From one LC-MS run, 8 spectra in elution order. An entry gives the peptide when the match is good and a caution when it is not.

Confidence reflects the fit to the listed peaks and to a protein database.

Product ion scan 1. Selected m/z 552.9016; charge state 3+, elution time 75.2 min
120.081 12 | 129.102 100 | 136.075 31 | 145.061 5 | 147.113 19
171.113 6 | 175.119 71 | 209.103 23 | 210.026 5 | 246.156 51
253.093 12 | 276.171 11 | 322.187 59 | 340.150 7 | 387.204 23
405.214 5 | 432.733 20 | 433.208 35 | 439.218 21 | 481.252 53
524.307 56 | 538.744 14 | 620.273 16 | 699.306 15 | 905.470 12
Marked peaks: 136.075 = immonium Y; 145.061 = b2; 175.119 = y1; 246.156 = y2; 538.744 = y8++; 620.273 = y9++; 699.306 = y11++
Suggested sequence: SGDGTYN[Deamidated]EWERDAR, probability 80%

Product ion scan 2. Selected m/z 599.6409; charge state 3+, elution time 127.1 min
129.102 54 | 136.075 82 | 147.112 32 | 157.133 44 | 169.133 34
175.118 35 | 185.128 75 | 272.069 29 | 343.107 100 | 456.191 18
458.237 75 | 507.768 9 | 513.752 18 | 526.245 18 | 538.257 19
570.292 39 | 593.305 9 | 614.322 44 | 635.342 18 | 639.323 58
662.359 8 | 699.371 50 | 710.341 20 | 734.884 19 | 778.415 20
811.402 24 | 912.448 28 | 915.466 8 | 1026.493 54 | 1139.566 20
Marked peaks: 129.102 = y1-H2O; 147.112 = y1; 157.133 = internal AL-CO; 185.128 = internal AL; 272.069 = b2-NH3; 343.107 = b3-NH3; 456.191 = b4-NH3; 513.752 = y10++; 526.245 = b5-H2O; 570.292 = y11++; 593.305 = parent-H2O+++; 639.323 = b6-H2O; 662.359 = y13++; 811.402 = y8; 912.448 = y9; 1026.493 = y10; 1139.566 = y11
Suggested sequence: QC[Carbamidomethyl]ALAILNTGAHVDNAK as its M+1 isotope, probability 90%
Formula: C75H126N24O25S | Intensity explained: 59% | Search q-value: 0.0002 | Protein: AMP nucleosidase (PP_3662, Q88GQ6) | Order not shown by the fragments: Q1-L4, A5-I6, G10-A16

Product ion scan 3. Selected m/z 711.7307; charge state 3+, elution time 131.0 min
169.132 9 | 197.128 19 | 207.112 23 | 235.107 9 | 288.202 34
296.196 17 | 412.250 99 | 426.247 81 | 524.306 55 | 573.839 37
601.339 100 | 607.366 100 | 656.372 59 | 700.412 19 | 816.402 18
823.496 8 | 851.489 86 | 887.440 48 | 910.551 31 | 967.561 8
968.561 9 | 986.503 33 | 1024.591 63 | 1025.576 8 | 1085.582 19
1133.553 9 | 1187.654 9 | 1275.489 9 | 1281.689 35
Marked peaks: 169.132 = internal PV-CO; 197.128 = internal PV; 296.196 = internal PVV; 426.247 = b7++; 524.306 = b9++; 573.839 = b10++; 607.366 = b5; 656.372 = y7; 816.402 = y8; 823.496 = a7; 851.489 = b7; 887.440 = y9; 986.503 = y10; 1085.582 = y11; 1281.689 = y13
Suggested sequence: RLLSHPFPVVVAC[Carbamidomethyl]PGNAVAK as its M+1 isotope, probability 90%
Formula: C97H158N28O24S | Intensity explained: 59% | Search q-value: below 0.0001 | Protein: Enoyl-CoA hydratase/isomerase family protein (PP_1845, Q88LT2) | Order not shown by the fragments: R1-H5, P6-F7, P8-V9, P14-K20

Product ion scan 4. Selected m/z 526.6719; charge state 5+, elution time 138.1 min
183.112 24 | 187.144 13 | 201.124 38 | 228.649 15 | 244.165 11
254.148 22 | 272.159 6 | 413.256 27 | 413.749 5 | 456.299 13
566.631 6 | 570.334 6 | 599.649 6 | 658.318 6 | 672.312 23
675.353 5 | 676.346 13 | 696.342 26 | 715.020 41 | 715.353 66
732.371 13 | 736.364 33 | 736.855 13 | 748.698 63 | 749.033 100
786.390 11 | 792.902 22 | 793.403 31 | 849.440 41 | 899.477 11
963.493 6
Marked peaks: 183.112 = b2-H2O; 201.124 = b2; 244.165 = a3; 254.148 = b3-H2O; 272.159 = b3; 566.631 = y14+++; 599.649 = y15+++; 658.318 = y6-H2O; 672.312 = y11++; 676.346 = y6; 715.020 = y18+++; 715.353 = y18+++ isotope; 736.364 = y12++; 748.698 = y19+++; 749.033 = y19+++ isotope; 786.390 = y20+++; 792.902 = y13++; 793.403 = y13++ isotope; 849.440 = y14++; 899.477 = y8-H2O; 963.493 = y16++
Suggested sequence: LSALTGC[Carbamidomethyl]EVLLKC[Carbamidomethyl]EHLQHTGSFK as its M+1 isotope, probability 99%
Formula: C114H186N32O35S2 | Intensity explained: 81% | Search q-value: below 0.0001 | Protein: Threonine ammonia-lyase / dehydratase (PP_3191, Q88I11) | Order not shown by the fragments: L1-S2, G6-C7, C13-Q17, H18-K23

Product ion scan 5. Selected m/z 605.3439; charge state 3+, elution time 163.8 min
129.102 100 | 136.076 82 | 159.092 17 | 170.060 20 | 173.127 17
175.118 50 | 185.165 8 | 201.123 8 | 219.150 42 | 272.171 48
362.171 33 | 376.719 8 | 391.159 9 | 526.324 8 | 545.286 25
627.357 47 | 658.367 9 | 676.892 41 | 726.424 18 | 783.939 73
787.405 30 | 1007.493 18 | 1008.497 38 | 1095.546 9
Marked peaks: 175.118 = y1; 219.150 = a2; 362.171 = b3; 526.324 = y9++; 627.357 = y11++; 676.892 = y12++; 726.424 = y13++; 783.939 = y14++
Suggested sequence: VFDVVAMPAQTPLIRR as its M+1 isotope, probability 90%
Formula: C82H137N23O21S | Intensity explained: 41% | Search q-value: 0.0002 | Protein: Shikimate 5-dehydrogenase (PP_3768, Q88GF6) | Order not shown by the fragments: V1-F2, A6-M7, P8-R15

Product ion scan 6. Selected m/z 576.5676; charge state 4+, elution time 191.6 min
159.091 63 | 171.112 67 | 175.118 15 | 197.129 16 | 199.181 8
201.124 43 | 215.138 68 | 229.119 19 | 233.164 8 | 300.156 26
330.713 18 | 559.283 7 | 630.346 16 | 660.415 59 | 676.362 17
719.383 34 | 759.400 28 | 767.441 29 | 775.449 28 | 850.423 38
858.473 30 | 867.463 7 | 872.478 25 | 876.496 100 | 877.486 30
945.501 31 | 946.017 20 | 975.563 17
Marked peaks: 159.091 = immonium W; 171.112 = b2; 197.129 = internal IT-H2O; 201.124 = internal VT; 215.138 = internal IT; 229.119 = internal VE; 300.156 = b3; 330.713 = y5++; 660.415 = y5; 719.383 = b19+++; 775.449 = y6; 858.473 = y7-H2O; 867.463 = y14++; 876.496 = y7; 945.501 = y16++; 975.563 = y8
Suggested sequence: AVELGVDDKITWVTDFRPIK as its M+1 isotope, probability 90%
Formula: C106H168N26O31 | Intensity explained: 72% | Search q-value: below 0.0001 | Protein: Mannosyltransferase (PP_1780, Q88LZ6) | Order not shown by the fragments: A1-V2, G5-V6, D7-W12, F16-I19

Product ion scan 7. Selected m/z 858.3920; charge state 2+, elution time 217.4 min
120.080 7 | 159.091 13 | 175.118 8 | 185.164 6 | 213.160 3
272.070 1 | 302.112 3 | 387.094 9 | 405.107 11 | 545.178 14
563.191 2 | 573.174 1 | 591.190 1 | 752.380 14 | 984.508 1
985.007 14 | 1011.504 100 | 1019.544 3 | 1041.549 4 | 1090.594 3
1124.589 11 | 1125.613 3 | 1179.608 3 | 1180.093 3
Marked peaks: 120.080 = immonium F; 159.091 = immonium W; 175.118 = y1; 185.164 = internal LV-CO; 213.160 = internal LV; 272.070 = b2-H2O; 302.112 = internal DW; 387.094 = b3-H2O; 405.107 = b3; 563.191 = a4; 573.174 = b4-H2O; 591.190 = b4; 1011.504 = y8; 1124.589 = y9
Suggested sequence: EC[Carbamidomethyl]DWLPGC[Carbamidomethyl]FYLVR as its M+1 isotope, probability 90%
Formula: C78H111N19O21S2 | Intensity explained: 74% | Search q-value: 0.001 | Protein: Glycosyl transferase (PP_3135, Q88I66) | Order not shown by the fragments: E1-D3, P6-V12

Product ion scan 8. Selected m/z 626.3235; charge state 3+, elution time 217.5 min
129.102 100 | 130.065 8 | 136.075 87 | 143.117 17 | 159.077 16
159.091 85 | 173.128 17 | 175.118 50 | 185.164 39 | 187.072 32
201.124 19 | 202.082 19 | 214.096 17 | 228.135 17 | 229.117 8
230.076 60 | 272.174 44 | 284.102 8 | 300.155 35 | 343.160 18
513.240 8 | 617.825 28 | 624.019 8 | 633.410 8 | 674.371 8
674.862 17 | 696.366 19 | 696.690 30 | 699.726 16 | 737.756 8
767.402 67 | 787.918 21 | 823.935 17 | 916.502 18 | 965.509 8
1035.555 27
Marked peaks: 175.118 = y1; 202.082 = a2; 230.076 = b2; 300.155 = internal LGE; 343.160 = b3; 617.825 = y11++; 674.371 = y12++; 767.402 = y14++; 1035.555 = y9
Suggested sequence: NDLGELAQALEQFKGSR as its M+1 isotope, probability 90%
Formula: C80H130N24O28 | Intensity explained: 31% | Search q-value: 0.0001 | Protein: Sigma-54 dependent transcriptional regulator (PP_0051, Q88RS8) | Order not shown by the fragments: N1-D2, G4-E5, A7-Q8, A9-S16

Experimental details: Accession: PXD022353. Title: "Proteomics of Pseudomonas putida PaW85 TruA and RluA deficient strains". The analysed material came from Pseudomonas putida KT2440. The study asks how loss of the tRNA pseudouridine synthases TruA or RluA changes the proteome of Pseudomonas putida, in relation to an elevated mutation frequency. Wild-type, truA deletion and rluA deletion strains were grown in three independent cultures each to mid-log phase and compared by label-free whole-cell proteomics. The sample: strain: PaW85 (KT2440 isogenic); material: whole cells; genotype: truA deletion; medium: M9 glucose + casamino acids; time: mid-log phase. The enzyme used for digestion was trypsin. Mass spectrometer used: LTQ Orbitrap XL.